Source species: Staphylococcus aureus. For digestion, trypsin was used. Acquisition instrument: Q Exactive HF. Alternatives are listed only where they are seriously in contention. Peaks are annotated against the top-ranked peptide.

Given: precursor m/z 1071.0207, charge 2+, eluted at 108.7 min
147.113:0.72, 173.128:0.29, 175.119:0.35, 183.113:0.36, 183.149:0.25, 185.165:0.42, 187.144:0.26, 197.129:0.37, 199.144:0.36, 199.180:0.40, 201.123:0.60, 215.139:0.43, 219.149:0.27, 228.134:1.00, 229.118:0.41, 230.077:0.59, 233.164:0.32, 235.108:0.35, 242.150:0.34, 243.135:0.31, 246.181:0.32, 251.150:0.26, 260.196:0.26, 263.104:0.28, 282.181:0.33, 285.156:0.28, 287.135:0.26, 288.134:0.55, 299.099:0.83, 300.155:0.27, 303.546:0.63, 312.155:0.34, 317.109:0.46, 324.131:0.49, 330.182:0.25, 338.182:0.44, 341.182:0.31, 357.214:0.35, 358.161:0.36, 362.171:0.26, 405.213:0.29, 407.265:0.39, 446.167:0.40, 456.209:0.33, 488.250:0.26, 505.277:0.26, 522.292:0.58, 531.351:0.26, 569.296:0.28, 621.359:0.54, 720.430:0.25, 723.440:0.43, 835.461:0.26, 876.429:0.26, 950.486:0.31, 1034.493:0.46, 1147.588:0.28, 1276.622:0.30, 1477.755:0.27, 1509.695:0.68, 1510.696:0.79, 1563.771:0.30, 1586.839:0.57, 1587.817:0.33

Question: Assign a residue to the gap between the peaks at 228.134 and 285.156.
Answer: The interval measures 57.022 and matches glycine (G), residue mass 57.021.

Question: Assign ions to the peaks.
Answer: 147.113 y1+, 260.196 y2+, 407.265 y3+, 522.292 y4+, 621.359 y5+, 720.430 y6+, 835.461 y7+, 950.486 y8+, 1509.695 y13+, 228.134 b2+, 285.156 b3+, 287.135 internal QGT, 358.161 internal DEI, 362.171 internal VDF, 405.213 internal GTFV, 1510.696 y13+ 13C

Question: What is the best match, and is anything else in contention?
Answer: VQGTFVSDDEIDDVVDFIK, 99%